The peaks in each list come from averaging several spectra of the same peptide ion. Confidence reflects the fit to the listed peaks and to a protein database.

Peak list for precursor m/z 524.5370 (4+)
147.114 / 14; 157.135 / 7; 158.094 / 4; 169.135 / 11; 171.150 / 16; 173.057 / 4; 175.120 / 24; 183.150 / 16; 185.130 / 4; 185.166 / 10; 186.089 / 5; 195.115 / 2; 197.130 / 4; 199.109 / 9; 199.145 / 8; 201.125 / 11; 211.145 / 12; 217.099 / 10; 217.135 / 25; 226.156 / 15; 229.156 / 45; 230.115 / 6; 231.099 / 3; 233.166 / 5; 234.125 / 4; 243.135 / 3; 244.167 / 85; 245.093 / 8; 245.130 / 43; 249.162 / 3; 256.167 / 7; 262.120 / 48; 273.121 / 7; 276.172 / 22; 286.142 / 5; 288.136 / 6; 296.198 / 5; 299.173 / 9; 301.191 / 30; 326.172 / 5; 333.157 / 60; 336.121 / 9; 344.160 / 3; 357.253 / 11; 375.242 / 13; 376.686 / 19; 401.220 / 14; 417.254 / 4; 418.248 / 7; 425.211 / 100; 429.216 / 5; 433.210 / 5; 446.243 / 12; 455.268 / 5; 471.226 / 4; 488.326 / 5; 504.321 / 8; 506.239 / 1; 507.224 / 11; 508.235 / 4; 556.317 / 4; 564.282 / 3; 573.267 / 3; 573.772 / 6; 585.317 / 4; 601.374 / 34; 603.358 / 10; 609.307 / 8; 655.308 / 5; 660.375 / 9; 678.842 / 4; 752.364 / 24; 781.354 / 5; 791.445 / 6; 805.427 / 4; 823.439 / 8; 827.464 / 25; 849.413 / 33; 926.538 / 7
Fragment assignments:
244.167 → y2
333.157 → b3
262.120 → b2
601.374 → y5
301.191 → y5(2+)
827.464 → y7
226.156 → y2-H2O
147.114 → y1
375.242 → internal FKV
446.243 → b4
357.253 → y3
336.121 → internal YGD
299.173 → internal NAL
504.321 → y4
609.307 → b5
245.093 → b2-NH3
926.538 → y8
418.248 → a4
781.354 → b7
326.172 → internal VPE
286.142 → internal GDI
488.326 → internal IFKV
429.216 → b4-NH3
455.268 → internal PFIP
433.210 → internal GDIF
471.226 → internal PEPF
234.125 → a2
Sequence: FNALYGDIFKVPEPFIPK 0.99
Molecular formula: C104H151N21O25; Calculated mass: 2094.1190 Da; Share of listed intensity explained: 42%; Bonds covered: 12 of 17; Residues the ladder does not order: F1-N2, G6-D7, I8-K10, P12-E13

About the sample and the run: Organism(s): Escherichia coli. Fragmentation method: HCD.